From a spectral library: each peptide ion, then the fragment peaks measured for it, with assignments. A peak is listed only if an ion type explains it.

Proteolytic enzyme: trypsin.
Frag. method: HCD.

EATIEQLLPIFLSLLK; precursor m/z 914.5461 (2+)
(129.102,396) y1-H2O | (130.086,100) y1-NH3
(147.112,186) y1 | (173.092,288) a2
(183.076,462) b2-H2O | (201.087,453) b2
(260.195,143) y2 | (284.123,1000) b3-H2O
(302.133,499) b3 | (324.227,96) int. LLP
(326.170,144) int. TIE-H2O | (330.180,90) int. FLS-H2O
(344.182,97) int. TIE | (348.190,109) int. FLS
(353.181,261) int. IEQ-H2O | (355.234,87) int. QLL
(358.211,601) int. PIF | (371.191,392) int. IEQ
(397.207,294) b4-H2O | (415.219,91) b4
(460.312,277) y4 | (471.296,333) int. LPIF
(526.251,141) b5-H2O | (558.325,258) int. PIFLS
(573.399,141) y5 | (671.412,211) int. PIFLSL
(720.468,206) y6 | (930.599,699) y8
(1043.688,242) y9 | (1156.766,122) y10
Estimated confidence: firm, 99%

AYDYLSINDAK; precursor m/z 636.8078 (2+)
(88.040,27) imm D | (129.102,209) y1-H2O
(130.086,92) y1-NH3 | (136.076,1000) imm Y
(147.113,106) y1 | (200.140,29) y2-H2O
(201.123,83) y2-NH3 | (207.113,321) a2
(217.097,26) b2-H2O | (218.150,83) y2
(228.135,28) int. IN | (230.078,39) int. ND
(235.106,84) b2 | (251.102,110) int. YD-CO
(279.097,113) int. YD | (301.114,26) int. NDA
(315.166,21) y3-H2O | (333.176,37) y3
(343.163,21) int. IND | (350.135,92) b3
(392.182,31) int. DYL | (430.194,42) y4-NH3
(447.221,59) y4 | (647.338,63) y6
(760.411,22) y7
Estimated confidence: firm, 99%

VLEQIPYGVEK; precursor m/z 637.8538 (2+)
(101.071,266) imm Q | (102.055,202) imm E
(129.102,440) y1-H2O | (130.086,159) y1-NH3
(136.076,281) imm Y | (147.113,239) y1
(185.165,1000) a2 | (213.160,453) b2
(258.144,199) y2-H2O | (276.155,168) y2
(318.144,431) int. PYG | (342.202,81) b3
(346.683,60) y6²⁺ | (353.183,56) int. LEQ-H2O
(371.193,155) int. LEQ | (375.223,50) y3
(417.213,198) int. PYGV | (432.245,219) y4
(595.306,108) y5 | (692.361,601) y6
(805.443,80) y7
Estimated confidence: firm, 99%